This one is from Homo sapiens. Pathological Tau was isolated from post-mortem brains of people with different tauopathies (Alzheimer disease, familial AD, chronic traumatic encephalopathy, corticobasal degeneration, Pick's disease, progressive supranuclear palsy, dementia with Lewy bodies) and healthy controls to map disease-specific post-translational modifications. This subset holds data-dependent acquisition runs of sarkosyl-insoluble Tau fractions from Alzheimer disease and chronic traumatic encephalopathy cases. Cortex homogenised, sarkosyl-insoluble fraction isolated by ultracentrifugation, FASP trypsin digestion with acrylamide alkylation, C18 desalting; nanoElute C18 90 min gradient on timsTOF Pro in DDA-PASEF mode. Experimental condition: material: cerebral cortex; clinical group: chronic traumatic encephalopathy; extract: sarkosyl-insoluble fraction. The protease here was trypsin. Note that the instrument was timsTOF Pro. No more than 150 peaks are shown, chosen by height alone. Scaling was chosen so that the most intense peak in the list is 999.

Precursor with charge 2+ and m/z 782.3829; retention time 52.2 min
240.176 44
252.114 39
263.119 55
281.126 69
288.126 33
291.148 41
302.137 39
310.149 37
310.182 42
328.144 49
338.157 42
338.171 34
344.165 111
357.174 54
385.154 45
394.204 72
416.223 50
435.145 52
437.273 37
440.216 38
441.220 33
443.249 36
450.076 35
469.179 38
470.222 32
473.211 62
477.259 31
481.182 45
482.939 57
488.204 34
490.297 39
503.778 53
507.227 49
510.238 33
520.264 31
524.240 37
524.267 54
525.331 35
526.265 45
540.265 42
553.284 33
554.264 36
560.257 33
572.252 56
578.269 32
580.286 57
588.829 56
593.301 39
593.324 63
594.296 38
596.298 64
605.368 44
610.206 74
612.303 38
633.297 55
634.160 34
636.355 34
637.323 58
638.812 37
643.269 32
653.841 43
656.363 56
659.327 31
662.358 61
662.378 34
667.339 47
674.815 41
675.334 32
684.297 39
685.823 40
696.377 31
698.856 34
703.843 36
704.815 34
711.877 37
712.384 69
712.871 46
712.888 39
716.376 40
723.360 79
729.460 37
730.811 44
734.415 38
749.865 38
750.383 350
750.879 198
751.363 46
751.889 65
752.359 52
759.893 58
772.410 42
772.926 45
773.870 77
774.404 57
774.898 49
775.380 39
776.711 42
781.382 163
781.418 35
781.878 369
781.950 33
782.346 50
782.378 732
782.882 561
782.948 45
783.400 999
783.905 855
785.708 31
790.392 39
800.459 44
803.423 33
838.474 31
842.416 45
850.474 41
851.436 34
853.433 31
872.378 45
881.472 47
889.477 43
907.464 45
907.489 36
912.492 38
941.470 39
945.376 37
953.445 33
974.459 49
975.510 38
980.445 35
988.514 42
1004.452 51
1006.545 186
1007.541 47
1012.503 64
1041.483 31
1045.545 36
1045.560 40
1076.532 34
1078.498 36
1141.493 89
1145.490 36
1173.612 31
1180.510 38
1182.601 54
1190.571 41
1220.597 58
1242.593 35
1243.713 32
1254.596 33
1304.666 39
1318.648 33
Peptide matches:
#1 [Formyl]-AIMAHMTVEEIYK (unlikely, 35%)
Observed mass: 1562.751 Da
Identified fragments: 310.182 y2, 344.165 b3, 773.870 parent-NH3++, 782.378 parent++, 782.882 parent++ iso1, 881.472 y7, 1012.503 y8, 1141.493 b10, 1220.597 y10, 1254.596 b11